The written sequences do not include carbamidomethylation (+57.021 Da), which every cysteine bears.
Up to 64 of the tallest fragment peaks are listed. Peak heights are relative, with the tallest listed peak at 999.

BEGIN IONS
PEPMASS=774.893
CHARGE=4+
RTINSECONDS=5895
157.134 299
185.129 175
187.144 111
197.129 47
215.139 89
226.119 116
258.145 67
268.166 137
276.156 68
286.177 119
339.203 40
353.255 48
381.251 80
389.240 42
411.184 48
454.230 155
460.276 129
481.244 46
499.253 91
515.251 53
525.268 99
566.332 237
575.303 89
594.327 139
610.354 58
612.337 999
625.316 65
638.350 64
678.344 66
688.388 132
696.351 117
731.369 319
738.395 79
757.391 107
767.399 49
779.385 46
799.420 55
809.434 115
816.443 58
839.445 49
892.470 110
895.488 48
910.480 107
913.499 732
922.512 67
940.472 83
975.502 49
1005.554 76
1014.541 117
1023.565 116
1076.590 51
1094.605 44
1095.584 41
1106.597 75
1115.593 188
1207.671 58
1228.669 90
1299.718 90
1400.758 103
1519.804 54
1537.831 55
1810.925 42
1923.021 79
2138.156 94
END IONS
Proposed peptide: VLFHQDKDEFYGVLQIHSPAVEFSYK, probability 60%
Fragment annotation: 809.434: y14++, 910.480: y16-H2O++, 940.472: y8
Probable co-eluting peptide: ALTILCLHTAITTPQLDALEK/3 at m/z 774.76, with 185.129: b2, 276.156: y2, 286.177: b3, 389.240: y3, 460.276: y4, 575.303: y5, 688.388: y6, 816.443: y7, 913.499: y8, 922.512: b8, 1014.541: y9, 1023.565: b9, 1094.605: b10, 1115.593: y10, 1299.718: y12, 1400.758: y13, 1537.831: y14, 1810.925: y16, 2138.156: y19

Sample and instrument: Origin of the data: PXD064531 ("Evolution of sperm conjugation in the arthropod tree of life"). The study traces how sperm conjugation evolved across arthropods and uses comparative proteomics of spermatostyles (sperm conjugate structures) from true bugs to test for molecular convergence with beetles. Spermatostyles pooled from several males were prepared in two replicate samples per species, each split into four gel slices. Recorded for this sample: organism: Cuerna striata; material: spermatostyles (pooled from several males); extract: SDS-PAGE gel slice, in-gel tryptic digest; fraction: gel slice 4. The proteins had been digested by trypsin. The measurements were made on Orbitrap Fusion Lumos.